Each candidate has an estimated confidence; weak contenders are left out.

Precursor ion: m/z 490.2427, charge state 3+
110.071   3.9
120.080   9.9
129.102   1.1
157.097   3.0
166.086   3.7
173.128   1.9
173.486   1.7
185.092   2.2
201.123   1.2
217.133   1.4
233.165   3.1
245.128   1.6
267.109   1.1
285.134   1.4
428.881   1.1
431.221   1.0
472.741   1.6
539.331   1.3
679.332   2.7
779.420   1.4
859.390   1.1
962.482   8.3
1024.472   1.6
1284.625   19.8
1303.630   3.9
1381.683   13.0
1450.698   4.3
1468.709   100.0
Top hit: SPFIFHEKTSEF
Confidence: very likely, 90%
Modifications: none
Molecular formula: C70H97N15O20
Monoisotopic mass: 1467.7034 Da
Precursor mass error: +1.9 ppm
Matched intensity: 82%
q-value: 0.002
From protein: Cationic amino acid transporter 2 (SLC7A2, P52569)
Taxon: Homo sapiens
Observed mass: 1467.706 Da
Annotation: 1468.709 -> precursor+; 1284.625 -> y10+; 1381.683 -> y11+; 120.080 -> F immonium; 110.071 -> H immonium; 1303.630 -> b11+; 166.086 -> y1+; 157.097 -> a2+; 185.092 -> b2+; 1024.472 -> y8+; 859.390 -> y7-H2O+; 428.881 -> y10+++

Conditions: The sample was sourced from Homo sapiens. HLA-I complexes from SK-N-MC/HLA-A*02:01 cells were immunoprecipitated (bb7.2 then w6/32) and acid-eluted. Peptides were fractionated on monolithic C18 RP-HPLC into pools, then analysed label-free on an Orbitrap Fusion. Conditions of this sample: run type: fraction series; strain: SK-N-MC expressing HLA-A*02:01; material: cells; health: Ewing sarcoma; treatment: untreated; extract: HLA class I peptides (bb7.2 immunoprecipitation); fraction: 4. No protease was added before measurement. Run on Orbitrap Fusion.